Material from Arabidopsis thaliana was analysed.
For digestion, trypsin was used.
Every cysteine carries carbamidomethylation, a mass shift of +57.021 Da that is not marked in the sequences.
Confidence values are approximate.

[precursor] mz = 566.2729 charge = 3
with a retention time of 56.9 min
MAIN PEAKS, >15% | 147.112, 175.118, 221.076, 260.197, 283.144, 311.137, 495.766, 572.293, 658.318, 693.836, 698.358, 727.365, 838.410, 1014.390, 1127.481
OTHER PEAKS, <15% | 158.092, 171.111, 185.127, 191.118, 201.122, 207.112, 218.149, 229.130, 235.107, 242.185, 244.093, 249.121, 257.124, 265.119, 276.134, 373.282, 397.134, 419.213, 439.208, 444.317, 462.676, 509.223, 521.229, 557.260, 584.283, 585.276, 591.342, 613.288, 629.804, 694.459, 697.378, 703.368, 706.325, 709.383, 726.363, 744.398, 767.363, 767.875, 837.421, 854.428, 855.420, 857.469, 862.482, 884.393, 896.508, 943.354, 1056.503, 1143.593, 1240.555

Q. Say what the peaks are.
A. 147.112 [y1 +K] | 260.197 [y2 +L] | 373.282 [y3 +L] | 444.317 [y4 +A] | 694.459 [y6 +HI] | 896.508 [y8 +SD] | 1143.593 [y10 +SC] | 572.293 [y10++] | 629.804 [y11++ +D] | 658.318 [y12++ +G] | 693.836 [y13++ +A] | 767.363 [y14++ +F] | 311.137 [b2 +YF] | 242.185 [y2-H2O] | 283.144 [a2] | 185.127 [internal IA] | 244.093 [internal AGD] | 276.134 [internal FAG]

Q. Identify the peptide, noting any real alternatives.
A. YFAGDSCSDHIALLK (very high, 99%)

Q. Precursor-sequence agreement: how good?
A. The calculated m/z equals 566.2715; accordingly, the error equals +2.5 ppm.

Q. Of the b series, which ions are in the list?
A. b2.